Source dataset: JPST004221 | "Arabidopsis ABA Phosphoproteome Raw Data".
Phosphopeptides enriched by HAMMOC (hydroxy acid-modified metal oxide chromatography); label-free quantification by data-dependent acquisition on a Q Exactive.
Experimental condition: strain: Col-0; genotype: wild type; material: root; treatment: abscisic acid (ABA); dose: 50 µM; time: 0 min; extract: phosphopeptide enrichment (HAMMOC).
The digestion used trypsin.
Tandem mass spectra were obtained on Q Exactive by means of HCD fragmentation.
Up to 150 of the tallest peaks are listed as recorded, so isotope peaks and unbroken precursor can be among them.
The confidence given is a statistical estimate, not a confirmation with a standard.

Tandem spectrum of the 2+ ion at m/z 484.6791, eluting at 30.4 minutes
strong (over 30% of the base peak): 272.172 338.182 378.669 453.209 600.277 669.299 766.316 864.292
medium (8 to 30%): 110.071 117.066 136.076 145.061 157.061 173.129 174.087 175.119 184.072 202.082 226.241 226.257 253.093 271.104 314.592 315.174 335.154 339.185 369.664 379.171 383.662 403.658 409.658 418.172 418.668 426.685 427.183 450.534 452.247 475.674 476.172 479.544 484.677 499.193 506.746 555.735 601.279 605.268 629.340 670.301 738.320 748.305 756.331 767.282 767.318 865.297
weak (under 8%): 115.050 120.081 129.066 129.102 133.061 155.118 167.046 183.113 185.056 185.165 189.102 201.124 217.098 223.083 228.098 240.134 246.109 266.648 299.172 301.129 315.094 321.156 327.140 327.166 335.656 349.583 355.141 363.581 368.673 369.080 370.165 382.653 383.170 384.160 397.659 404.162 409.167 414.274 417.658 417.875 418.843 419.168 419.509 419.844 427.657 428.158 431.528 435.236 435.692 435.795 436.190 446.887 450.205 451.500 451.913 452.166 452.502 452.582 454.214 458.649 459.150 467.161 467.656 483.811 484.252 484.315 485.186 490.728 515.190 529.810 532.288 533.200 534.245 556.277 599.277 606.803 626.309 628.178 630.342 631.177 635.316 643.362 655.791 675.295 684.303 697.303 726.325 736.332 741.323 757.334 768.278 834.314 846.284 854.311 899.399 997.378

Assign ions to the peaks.
ion	m/z
y_1 +R	175.119
y_2 +Y	338.182
y_3 +D	453.209
y_4 +F	600.277
y_5 +S[Phospho]	767.282
y_6 +S	854.311
y_6++	427.657
b_2 +NS	202.082
b_3 +S[Phospho]	369.080
b_5 +FD	631.177
y_2-NH3	321.156
y_5-H3PO4	669.299
y_5-H3PO4++	335.154
y_6-H3PO4	756.331
y_6-H3PO4++	378.669
b_2-H2O	184.072
b_2-NH3	185.056
b_3-H3PO4	271.104
b_4-H3PO4	418.172
b_5-H3PO4	533.200
a_2	174.087
parent-H3PO4++	435.692
parent-H2O++	475.674
parent++	484.677
imm(F)	120.081
imm(Y)	136.076
y_5-H3PO4++ M+1	335.656
y_2 M+1	339.185
y_6-H3PO4++ M+1	379.171
y_6++ M+1	428.158
parent-H3PO4++ M+1	436.190
y_3 M+1	454.214
parent-H2O++ M+1	476.172
y_4 M+1	601.279
y_5-H3PO4 M+1	670.301
y_6-H3PO4 M+1	757.334
y_5 M+1	768.278

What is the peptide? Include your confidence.
NSS[Phospho]FDYR
Confidence: 99%

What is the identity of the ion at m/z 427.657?
Assignment for m/z 427.657: y_6++, i.e. the last 6 residues (SSFDYR), charge 2+.

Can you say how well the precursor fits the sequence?
Since the calculated m/z is 484.6791, the error works out to 0.0 ppm.

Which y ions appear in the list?
y1, y2, y3, y4, y5 and y6.

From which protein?
Probable protein phosphatase 2C 33 (PPC6-1, Q9M8R7), residues 38 to 44 (other genes whose proteins hold it: 1).